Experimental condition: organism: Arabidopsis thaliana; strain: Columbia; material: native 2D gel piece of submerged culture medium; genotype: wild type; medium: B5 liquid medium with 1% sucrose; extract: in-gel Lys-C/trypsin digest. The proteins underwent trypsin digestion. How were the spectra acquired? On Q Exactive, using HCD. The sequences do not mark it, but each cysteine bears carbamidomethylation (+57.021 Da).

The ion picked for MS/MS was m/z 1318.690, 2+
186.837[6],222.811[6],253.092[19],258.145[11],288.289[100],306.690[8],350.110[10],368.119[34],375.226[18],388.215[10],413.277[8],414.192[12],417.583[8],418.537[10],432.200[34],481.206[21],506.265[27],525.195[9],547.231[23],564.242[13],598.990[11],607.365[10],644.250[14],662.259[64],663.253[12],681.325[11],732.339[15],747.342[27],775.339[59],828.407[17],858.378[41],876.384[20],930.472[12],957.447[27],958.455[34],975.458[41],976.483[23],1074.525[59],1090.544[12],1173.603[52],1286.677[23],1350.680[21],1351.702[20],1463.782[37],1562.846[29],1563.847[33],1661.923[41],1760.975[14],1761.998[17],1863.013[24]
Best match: FFHDDITVVVIFIDNELLMVEK
Match confidence: confident, 99%
Other contenders: none close
Modified residues: none
Calculated mass: 2635.3608 Da
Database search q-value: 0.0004
Measured neutral mass: 2635.365 Da
Stretches of unproven order: F1-H3, F12-I13, D14-L18, V20-K22
Assigned peaks:
186.837[6] = ?,222.811[6] = ?,253.092[19] = int HD,258.145[11] = y2-18,288.289[100] = ?,306.690[8] = ?,350.110[10] = ?,368.119[34] = int HDD,375.226[18] = y3,388.215[10] = ?,413.277[8] = int ITVV,414.192[12] = b3-18,417.583[8] = ?,418.537[10] = ?,432.200[34] = b3,481.206[21] = int HDDI,506.265[27] = y4,525.195[9] = ?,547.231[23] = b4,564.242[13] = ?,598.990[11] = ?,607.365[10] = ?,644.250[14] = b5-18,662.259[64] = b5,663.253[12] = ?,681.325[11] = ?,732.339[15] = ?,747.342[27] = a6,775.339[59] = b6,828.407[17] = ?,858.378[41] = b7-18,876.384[20] = b7,930.472[12] = ?,957.447[27] = b8-18,958.455[34] = ?,975.458[41] = b8,976.483[23] = ?,1074.525[59] = b9,1090.544[12] = y9,1173.603[52] = b10,1286.677[23] = b11,1350.680[21] = y11,1351.702[20] = ?,1463.782[37] = y12,1562.846[29] = y13,1563.847[33] = y13 M+1,1661.923[41] = y14,1760.975[14] = y15,1761.998[17] = ?,1863.013[24] = ?